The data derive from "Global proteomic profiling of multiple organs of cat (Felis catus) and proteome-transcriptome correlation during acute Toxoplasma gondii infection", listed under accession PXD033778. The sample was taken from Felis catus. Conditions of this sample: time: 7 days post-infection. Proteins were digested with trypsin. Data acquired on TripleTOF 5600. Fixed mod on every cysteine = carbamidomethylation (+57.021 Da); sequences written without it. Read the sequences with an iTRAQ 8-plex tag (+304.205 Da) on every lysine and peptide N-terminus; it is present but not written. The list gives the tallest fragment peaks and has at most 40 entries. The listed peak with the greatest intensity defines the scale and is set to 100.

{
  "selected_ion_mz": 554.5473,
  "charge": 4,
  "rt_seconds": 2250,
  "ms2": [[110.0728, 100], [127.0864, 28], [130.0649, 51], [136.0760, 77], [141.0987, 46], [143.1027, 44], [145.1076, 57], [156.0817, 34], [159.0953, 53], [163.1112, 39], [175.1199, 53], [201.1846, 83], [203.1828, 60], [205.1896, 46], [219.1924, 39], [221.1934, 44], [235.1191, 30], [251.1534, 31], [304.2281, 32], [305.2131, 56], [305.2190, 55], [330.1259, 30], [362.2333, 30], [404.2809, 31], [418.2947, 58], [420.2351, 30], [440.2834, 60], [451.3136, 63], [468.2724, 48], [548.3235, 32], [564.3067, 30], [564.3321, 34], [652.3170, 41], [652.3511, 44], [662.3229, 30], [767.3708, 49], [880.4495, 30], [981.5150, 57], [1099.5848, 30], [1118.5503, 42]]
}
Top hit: WGPGGPAGLHTLDLSYNR
Chance of being right: 0.90
Molecular formula: C93[13C]7H151N28[15N]O28; Calculated monoisotopic mass: 2214.1489 Da; Intensity explained: 32%; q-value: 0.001; Observed mass: 2214.160 Da; Order taken from the database: W1-G2, P3-L9, L14-N17
Ion assignments: 175.12 = y1+ | 652.35 = y5+ | 767.37 = y6+ | 880.45 = y7+ | 981.52 = y8+ | 1118.55 = y9+ | 548.32 = b2+ | 110.07 = imm. H | 136.08 = imm. Y | 159.10 = imm. W | 305.21 = cleaved tag